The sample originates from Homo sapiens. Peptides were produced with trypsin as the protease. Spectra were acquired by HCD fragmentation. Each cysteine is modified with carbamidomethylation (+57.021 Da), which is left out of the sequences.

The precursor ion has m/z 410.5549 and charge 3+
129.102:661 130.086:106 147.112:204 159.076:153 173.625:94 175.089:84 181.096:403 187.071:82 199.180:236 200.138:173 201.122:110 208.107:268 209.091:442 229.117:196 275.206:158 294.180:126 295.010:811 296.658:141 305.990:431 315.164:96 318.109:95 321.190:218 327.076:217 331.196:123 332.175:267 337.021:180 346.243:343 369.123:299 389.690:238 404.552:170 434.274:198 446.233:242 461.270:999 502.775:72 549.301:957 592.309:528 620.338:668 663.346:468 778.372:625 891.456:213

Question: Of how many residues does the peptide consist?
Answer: The peptide has 11 residues.

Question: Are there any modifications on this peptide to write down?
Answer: The answer is no.

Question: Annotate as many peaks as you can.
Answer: 147.112 (y1 +K), 275.206 (y2 +K), 346.243 (y3 +A), 173.625 (y3++), 461.270 (y4 +D), 592.309 (y5 +M), 296.658 (y5++), 663.346 (y6 +A), 332.175 (y6++), 778.372 (y7 +D), 389.690 (y7++), 891.456 (y8 +L), 446.233 (y8++), 502.775 (y9++ +I), 129.102 (y1-H2O), 130.086 (y1-NH3), 208.107 (b2-H2O), 209.091 (b2-NH3), 321.190 (b3-H2O), 434.274 (b4-H2O), 549.301 (b5-H2O), 620.338 (b6-H2O), 404.552 (parent-H2O+++), 159.076 (int(DA-CO)), 187.071 (int(DA)), 200.138 (int(AK)), 201.122 (int(LD-CO)), 229.117 (int(LD)), 315.164 (int(DAK)), 318.109 (int(DAM))

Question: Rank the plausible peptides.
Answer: QPILDAMDAKK 99%

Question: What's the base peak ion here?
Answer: It is y4 at m/z 461.270: the last 4 residues (DAKK), charge 1+.